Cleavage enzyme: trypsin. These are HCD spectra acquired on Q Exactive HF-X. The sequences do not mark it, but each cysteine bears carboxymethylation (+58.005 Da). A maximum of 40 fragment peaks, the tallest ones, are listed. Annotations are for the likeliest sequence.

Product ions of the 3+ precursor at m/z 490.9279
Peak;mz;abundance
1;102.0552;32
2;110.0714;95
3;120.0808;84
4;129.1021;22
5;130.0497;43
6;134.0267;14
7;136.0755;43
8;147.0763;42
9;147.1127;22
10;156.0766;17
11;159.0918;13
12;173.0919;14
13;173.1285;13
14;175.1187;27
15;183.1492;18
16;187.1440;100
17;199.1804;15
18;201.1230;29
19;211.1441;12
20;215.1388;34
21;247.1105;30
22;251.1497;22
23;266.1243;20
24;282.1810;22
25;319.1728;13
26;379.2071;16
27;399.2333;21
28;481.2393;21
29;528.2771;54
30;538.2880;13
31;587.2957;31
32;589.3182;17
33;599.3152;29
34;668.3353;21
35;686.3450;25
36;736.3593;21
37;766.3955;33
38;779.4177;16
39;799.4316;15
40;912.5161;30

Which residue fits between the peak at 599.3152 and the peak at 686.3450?
The spacing of 87.0298 matches serine (S), whose residue mass is 87.0320.

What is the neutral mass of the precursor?
M = (m/z − 1.00728) × 3 = 1469.762 Da.

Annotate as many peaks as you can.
{"y1 +Q": 147.0763, "b3 +RLE": 399.2333, "b4 +E": 528.2771, "b5 +A": 599.3152, "b6 +S": 686.3450, "b7 +L": 799.4316, "b8 +L": 912.5161, "b10^2 +HQ": 589.3182, "y1-17": 130.0497, "b6-18": 668.3353, "SL-28 internal": 173.1285, "SL internal": 201.1230, "LH internal": 251.1497, "HQ internal": 266.1243, "LHQ internal": 379.2071, "E immonium": 102.0552, "H immonium": 110.0714, "F immonium": 120.0808}

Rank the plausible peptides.
RLEEASLLHQFQ
Match probability: 99%

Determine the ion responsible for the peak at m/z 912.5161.
At m/z 912.5161 the ion is b8, which denotes the first 8 residues (RLEEASLL), charge 1+.

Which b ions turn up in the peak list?
b3, b4, b5, b6, b7, b8 and b10.